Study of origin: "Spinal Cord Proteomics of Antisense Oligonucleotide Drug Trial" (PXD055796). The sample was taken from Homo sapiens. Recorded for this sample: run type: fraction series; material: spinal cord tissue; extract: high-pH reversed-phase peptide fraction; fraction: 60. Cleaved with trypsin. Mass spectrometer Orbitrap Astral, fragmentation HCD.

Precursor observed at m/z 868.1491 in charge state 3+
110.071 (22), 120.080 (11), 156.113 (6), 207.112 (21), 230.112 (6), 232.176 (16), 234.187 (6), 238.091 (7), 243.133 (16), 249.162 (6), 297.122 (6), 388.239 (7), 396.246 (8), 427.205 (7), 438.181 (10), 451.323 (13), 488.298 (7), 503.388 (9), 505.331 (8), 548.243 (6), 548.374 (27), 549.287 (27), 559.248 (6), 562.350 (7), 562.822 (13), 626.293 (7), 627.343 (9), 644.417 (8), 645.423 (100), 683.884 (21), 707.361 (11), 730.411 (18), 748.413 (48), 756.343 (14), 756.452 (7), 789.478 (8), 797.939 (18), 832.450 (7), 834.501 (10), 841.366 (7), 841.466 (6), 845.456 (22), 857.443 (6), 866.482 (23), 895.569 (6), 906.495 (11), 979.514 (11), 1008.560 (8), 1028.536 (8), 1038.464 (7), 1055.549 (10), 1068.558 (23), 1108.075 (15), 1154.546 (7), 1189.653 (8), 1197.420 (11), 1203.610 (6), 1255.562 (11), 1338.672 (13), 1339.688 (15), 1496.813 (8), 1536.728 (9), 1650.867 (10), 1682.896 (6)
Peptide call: [+304.2071]-EK[+304.2071]EEELEVSFEPPK[+304.2071]
Estimated probability: 99%
Other candidates: none found
Mods: a TMTpro tag on the N-terminus, a TMTpro tag on K2 and a TMTpro tag on K14
Order taken from the database: E1-E4, F10-E11
Assigned peaks:
ion	m/z
imm. F	120.080
y1	451.323
y2	548.374
b4(2+)	562.822
b5(2+)	627.343
y3	645.423
b6(2+)	683.884
b7(2+)	748.413
y4-H2O	756.452
b8(2+)	797.939
b9-H2O(2+)	832.450
b9(2+)	841.466
b10-NH3(2+)	906.495
b11(2+)	979.514
y6	1008.560